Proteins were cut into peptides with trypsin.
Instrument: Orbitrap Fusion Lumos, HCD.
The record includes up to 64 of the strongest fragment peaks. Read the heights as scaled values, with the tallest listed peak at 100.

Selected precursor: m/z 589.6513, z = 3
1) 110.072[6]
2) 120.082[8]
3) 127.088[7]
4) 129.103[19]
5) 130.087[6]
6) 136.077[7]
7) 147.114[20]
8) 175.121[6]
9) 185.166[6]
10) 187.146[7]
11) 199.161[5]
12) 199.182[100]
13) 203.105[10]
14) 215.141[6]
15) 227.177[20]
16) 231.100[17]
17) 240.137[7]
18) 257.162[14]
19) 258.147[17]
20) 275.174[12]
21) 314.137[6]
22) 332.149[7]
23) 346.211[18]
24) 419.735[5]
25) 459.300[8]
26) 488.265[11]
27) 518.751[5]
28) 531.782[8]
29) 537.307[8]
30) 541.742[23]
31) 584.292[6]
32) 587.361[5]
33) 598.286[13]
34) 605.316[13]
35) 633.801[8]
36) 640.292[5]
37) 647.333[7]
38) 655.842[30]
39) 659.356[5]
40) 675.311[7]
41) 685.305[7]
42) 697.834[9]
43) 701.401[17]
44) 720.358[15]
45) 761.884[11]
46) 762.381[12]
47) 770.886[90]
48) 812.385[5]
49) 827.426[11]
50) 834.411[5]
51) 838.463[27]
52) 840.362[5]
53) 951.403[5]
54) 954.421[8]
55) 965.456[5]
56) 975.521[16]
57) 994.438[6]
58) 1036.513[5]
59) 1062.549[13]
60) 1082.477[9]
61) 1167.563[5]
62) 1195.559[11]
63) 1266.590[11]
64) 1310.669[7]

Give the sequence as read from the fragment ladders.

For the precursor at m/z 589.6513 in charge state 3+, the neutral mass is 1765.932 Da.

From a start of water plus a proton (19.018), the y ions read from the C-terminal end:
y1 147.114: +128.096 = K
y2 275.174: +128.060 = Q
y3 346.211: +71.037 = A
y4 459.300: +113.089 = L/I
y5 587.361: +128.061 = Q
y6 701.401: +114.040 = N
y7 838.463: +137.062 = H
y8 975.521: +137.058 = H
y9 1062.549: +87.028 = S
y11 1310.669: +248.120 = perhaps F + T (order unknown)
MH+ - last y ion: 456.27 = residues not identified by this step

Partial sequence: <gap 456.27><gap 248.120>SHHNQLAQK. Read L as L or I.

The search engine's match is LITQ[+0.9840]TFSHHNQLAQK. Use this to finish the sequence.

LITQ[+0.9840] accounts for the 456.27 gap (calc. 456.258).
TF accounts for the 248.120 gap (calc. 248.116).
Total: 1765.911 Da calculated, 1765.932 Da from the precursor.

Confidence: secure
Fragment ions: 199.182 = a2+ | 770.886 = y13++ | 655.842 = y11++ | 838.463 = y7+ | 147.114 = y1+ | 227.177 = b2+ | 129.103 = y1-H2O+ | 346.211 = y3+ | 258.147 = y2-NH3+ | 231.100 = internal TQ[+0.9840] | 701.401 = y6+ | 975.521 = y8+ | 720.358 = y12++ | 257.162 = y2-H2O+ | 605.316 = y10++ | 1062.549 = y9+ | 275.174 = y2+ | 762.381 = y13-NH3++ | 761.884 = y13-H2O++ | 488.265 = y8++ | 827.426 = y14++ | 203.105 = internal TQ[+0.9840]-CO | 459.300 = y4+ | 120.082 = imm F | 531.782 = y9++ | 187.146 = internal IT-CO | 332.149 = internal TQ[+0.9840]T | 1310.669 = y11+ | 647.333 = y11-NH3++ | 314.137 = internal TQ[+0.9840]T-H2O | 110.072 = imm H | 130.087 = y1-NH3+ | 215.141 = internal IT | 419.735 = y7++ | 587.361 = y5+